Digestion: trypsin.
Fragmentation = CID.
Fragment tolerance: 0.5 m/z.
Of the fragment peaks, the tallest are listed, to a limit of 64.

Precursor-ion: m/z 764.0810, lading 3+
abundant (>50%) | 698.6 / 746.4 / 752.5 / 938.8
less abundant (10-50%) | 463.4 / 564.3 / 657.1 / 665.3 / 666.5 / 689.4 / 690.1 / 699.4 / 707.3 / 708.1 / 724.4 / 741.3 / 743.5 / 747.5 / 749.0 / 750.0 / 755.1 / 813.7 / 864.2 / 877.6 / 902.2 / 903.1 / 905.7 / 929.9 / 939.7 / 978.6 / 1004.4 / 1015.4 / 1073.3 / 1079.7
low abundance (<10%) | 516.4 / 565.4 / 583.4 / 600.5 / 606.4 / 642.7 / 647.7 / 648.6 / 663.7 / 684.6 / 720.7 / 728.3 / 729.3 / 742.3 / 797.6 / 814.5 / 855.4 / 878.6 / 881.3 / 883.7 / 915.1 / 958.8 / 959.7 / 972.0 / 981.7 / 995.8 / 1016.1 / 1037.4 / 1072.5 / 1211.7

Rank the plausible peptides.
#1 LGLMPERPAFVTTIVTTNMAK (99%)

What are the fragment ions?
463.4 (y4), 564.3 (y5), 565.4 (y5+i), 606.4 (b11^2), 657.1 (b12^2), 663.7 (y12^2), 665.3 (y6), 666.5 (y6+i), 698.6 (b13-18^2 or y13^2), 707.3 (b13^2), 746.4 (y7-18), 755.1 (b14-18^2), 797.6 (b7), 813.7 (b15^2), 864.2 (b16^2), 877.6 (y8), 878.6 (y8+i), 905.7 (b17-18^2), 938.8 (y17^2), 978.6 (y9), 1004.4 (y18^2), 1037.4 (b19^2), 1079.7 (y10), 1211.7 (b11)

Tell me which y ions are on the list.
y4, y5, y6, y8, y9, y10, y12, y17 and y18.

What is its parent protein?
Phosphoglucomutase (SAMN02745229_04039, A0A1M6G7G0, Butyrivibrio fibrisolvens), residues 348 to 368.

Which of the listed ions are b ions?
b7, b11, b12, b13, b15, b16 and b19.

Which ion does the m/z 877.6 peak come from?
Ion: y8. m/z: 877.6. Corresponds to the last 8 residues (IVTTNMAK), charge 1+.